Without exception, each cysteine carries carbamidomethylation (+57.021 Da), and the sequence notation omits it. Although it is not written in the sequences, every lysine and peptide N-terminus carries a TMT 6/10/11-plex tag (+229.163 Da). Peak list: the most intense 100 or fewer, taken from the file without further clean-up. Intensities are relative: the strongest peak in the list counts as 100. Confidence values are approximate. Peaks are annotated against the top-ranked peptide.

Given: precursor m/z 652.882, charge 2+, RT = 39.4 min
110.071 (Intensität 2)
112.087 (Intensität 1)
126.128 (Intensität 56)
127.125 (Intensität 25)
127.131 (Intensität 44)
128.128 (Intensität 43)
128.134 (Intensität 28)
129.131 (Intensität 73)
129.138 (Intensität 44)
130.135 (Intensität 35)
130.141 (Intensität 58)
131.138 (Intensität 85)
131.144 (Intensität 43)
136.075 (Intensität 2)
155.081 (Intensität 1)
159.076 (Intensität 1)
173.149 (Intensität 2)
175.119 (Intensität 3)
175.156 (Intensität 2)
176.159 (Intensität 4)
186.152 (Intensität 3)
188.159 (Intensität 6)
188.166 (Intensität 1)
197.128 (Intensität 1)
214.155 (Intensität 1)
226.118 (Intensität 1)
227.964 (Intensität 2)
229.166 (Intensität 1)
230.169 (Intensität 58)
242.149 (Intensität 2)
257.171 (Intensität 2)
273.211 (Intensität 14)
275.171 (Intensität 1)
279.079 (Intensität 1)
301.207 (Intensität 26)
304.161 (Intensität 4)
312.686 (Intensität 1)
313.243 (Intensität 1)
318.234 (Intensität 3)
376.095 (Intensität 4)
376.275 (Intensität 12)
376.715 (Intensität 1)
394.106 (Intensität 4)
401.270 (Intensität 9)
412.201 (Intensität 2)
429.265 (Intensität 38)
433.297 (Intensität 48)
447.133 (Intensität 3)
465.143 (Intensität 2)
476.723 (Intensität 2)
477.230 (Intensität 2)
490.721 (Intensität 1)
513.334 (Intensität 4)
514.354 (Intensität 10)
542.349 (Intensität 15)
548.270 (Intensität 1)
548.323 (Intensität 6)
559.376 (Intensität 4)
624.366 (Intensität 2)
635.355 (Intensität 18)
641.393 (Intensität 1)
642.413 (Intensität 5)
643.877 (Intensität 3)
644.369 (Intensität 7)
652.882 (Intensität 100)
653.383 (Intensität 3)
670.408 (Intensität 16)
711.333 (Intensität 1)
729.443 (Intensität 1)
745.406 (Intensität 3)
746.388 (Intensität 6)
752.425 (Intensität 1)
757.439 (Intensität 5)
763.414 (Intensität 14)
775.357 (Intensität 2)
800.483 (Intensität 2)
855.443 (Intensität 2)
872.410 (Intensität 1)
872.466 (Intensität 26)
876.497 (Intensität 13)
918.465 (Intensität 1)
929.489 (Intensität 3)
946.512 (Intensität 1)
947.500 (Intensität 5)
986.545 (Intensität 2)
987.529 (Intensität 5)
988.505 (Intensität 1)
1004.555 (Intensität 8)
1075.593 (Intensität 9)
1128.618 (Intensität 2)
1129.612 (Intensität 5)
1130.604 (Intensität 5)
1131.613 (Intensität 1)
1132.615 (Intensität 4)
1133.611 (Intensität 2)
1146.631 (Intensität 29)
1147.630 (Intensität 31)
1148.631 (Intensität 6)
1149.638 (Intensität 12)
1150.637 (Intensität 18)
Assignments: 376.275 (y(1) +K) | 433.297 (y(2) +G) | 548.323 (y(3) +D) | 635.355 (y(4) +S) | 763.414 (y(5) +Q) | 876.497 (y(6) +L) | 1004.555 (y(7) +Q) | 301.207 (b(1) +A) | 429.265 (b(2) +Q) | 542.349 (b(3) +L) | 670.408 (b(4) +Q) | 757.439 (b(5) +S) | 872.466 (b(6) +D) | 929.489 (b(7) +G) | 745.406 (y(5)-H2O) | 746.388 (y(5)-NH3) | 986.545 (y(7)-H2O) | 987.529 (y(7)-NH3) | 855.443 (b(6)-NH3) | 273.211 (a(1)) | 401.270 (a(2)) | 514.354 (a(3)) | 642.413 (a(4)) | 729.443 (a(5)) | 643.877 (prec-H2O++) | 644.369 (prec-NH3++) | 652.882 (prec++) | 214.155 (int(QL-CO)) | 242.149 (int(QL)) | 230.169 (tag ion) | 126.128 (reporter ion) | 127.125 (reporter ion) | 127.131 (reporter ion) | 128.128 (reporter ion) | 128.134 (reporter ion) | 129.131 (reporter ion) | 129.138 (reporter ion) | 130.135 (reporter ion) | 130.141 (reporter ion) | 131.138 (reporter ion) | 131.144 (reporter ion) | 653.383 (prec++ 13C)
Best match: AQLQSDGK (confidence 99%)
Modifications: only the fixed ones
Theoretical neutral mass: 1303.7502 Da
Backbone bonds with an ion: 7 of 7
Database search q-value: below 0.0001
Observed mass: 1303.749 Da
Residues whose order the peaks leave open: none

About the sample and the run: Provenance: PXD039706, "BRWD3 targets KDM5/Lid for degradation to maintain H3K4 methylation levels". Sampled organism(s): Drosophila melanogaster. The sample: material: embryos; time: 18-24 h after egg laying; extract: anti-HA immunoprecipitation; mixed conditions: BRWD3-HA IP and Oregon-R control IP, 3 replicates each. The proteins had been digested by trypsin. Instrument: Orbitrap Fusion (fragmentation by HCD).